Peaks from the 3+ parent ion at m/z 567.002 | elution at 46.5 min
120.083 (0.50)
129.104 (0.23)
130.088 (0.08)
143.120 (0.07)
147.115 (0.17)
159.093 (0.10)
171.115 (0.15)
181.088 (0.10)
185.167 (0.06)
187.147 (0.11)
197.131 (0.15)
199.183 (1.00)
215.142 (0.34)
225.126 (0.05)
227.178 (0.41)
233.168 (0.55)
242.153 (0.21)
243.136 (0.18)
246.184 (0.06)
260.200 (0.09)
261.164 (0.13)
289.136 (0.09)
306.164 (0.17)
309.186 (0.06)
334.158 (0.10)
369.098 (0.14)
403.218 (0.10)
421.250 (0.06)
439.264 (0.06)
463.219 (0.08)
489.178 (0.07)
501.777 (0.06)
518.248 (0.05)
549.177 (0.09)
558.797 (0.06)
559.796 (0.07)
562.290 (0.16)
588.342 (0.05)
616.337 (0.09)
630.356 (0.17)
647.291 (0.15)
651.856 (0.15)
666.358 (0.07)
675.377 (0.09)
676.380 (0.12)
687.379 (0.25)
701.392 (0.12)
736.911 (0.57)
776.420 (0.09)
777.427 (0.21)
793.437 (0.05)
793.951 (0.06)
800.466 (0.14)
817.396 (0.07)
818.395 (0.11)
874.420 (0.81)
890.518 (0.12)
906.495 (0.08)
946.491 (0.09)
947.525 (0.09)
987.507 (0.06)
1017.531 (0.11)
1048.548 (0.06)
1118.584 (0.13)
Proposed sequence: LIVAALTAKDDAEQLK, 0.99
Chemical formula: C75H131N19O25
Protein match: Serine hydroxymethyltransferase (glyA, A0AAW9JP78)
Measured neutral mass: 1697.984 Da
Fragment annotation: y1 at 147.115 | y2 at 260.200 | y5 at 588.342 | y7 at 818.395 | y8 at 946.491 | y9 at 1017.531 | y10 at 1118.584 | y10^2 at 559.796 | y11^2 at 616.337 | y12^2 at 651.856 | y13^2 at 687.379 | y14^2 at 736.911 | b2 at 227.178 | y1-H2O at 129.104 | y1-NH3 at 130.088 | a2 at 199.183 | VAA internal at 242.153
Further peaks fit a co-eluting peptide: ELLTIVNDSK [z=2] - b2 at 243.136 | y4 at 463.219 | y5 at 562.290 | y6 at 675.377 | y7 at 776.420

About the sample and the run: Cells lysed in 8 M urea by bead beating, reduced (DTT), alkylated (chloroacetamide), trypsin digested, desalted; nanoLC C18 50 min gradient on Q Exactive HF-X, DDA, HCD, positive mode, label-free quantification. Conditions of this sample: material: bacterial cells; medium: meat simulation medium; time: exponential growth phase. Enzyme: trypsin. The fragmentation method was HCD, and the measurements were made on Q Exactive HF-X.